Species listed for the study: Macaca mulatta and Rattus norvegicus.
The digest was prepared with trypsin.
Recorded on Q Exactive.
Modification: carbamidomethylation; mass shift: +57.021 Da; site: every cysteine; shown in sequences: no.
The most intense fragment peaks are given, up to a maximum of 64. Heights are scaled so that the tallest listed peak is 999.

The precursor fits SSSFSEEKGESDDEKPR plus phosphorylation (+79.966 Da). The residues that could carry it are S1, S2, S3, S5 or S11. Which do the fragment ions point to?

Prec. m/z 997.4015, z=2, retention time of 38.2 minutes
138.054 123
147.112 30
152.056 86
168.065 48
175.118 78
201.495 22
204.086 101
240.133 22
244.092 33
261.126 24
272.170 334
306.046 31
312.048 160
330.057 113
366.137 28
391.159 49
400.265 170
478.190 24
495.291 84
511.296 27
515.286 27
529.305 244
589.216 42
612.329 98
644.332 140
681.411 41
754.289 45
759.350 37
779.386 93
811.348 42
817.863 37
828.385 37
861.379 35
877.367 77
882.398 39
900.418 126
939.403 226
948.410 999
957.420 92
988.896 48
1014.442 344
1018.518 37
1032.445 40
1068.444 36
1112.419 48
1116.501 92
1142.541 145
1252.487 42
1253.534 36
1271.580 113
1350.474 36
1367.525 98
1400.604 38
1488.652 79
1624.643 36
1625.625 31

The location is S11: SSSFSEEKGES[Phospho]DDEKPR. b7 at 754.289, b9 at 939.403 and y9 at 1112.419: consistent with S11, not with S5. Checked against b7 at 754.289, b9 at 939.403 and y9 at 1112.419: S11 fits, no fit for S3. Agreement with b7 at 754.289, b9 at 939.403 and y9 at 1112.419 is found for S11 but not for S2.

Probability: 0.99
Peak assignments:
175.118: y1
272.170: y2
400.265: y3
529.305: y4
644.332: y5
759.350: y6
1112.419: y9
754.289: b7
939.403: b9
1068.444: b10
1350.474: b12
511.296: y4-H2O
828.385: y7-H3PO4
957.420: y8-H3PO4
1014.442: y9-H3PO4
1142.541: y10-H3PO4
1271.580: y11-H3PO4
1400.604: y12-H3PO4
817.863: y14-H3PO4++
861.379: y15-H3PO4++
244.092: b3-H2O
391.159: b4-H2O
478.190: b5-H2O
1252.487: b12-H3PO4
1367.525: b13-H3PO4
1624.643: b15-H3PO4
948.410: prec-H3PO4++
988.896: prec-NH3++